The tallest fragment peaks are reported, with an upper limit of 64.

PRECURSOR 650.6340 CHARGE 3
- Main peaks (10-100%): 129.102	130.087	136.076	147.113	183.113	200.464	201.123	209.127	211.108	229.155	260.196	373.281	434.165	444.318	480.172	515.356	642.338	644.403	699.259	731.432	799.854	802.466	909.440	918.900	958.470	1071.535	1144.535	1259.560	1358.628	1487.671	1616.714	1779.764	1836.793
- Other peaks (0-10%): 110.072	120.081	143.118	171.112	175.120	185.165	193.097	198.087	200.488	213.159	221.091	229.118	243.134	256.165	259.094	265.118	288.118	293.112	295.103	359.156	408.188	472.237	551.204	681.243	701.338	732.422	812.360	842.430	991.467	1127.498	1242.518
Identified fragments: y9 at 1144.535, immonium Y at 136.076, y12 at 1487.671, y15 at 1836.793, y13 at 1616.714, EV-CO internal at 201.123, y11 at 1358.628, y7 at 958.470, y10 at 1259.560, y14 at 1779.764, y5 at 642.338, EV-H2O internal at 211.108, y15^2 at 918.900, y13-H2O^2 at 799.854, GY-CO internal at 193.097, y1 at 175.120, EV internal at 229.118, YE-CO internal at 265.118, YE internal at 293.112, GY internal at 221.091, EE internal at 259.094, a2 at 143.118, b2 at 171.112, y9-NH3 at 1127.498
Putative IDs: {"LGYEEVDGEC[Carbamidomethyl]RPIC[Carbamidomethyl]PR": "99%"}
PTMs: carbamidomethylation on C10 and carbamidomethylation on C14; Formula: C81H128N24O28S2; Calculated monoisotopic mass: 1948.8771 Da; Error: +1.6 ppm; Bond coverage: 10 of 15; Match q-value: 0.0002; Organism: Apis mellifera; Measured neutral mass: 1948.880 Da

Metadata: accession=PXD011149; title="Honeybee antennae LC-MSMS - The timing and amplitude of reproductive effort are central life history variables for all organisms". The sample originates from Apis mellifera. The proteins had been digested by trypsin. Note that the instrument was Q Exactive.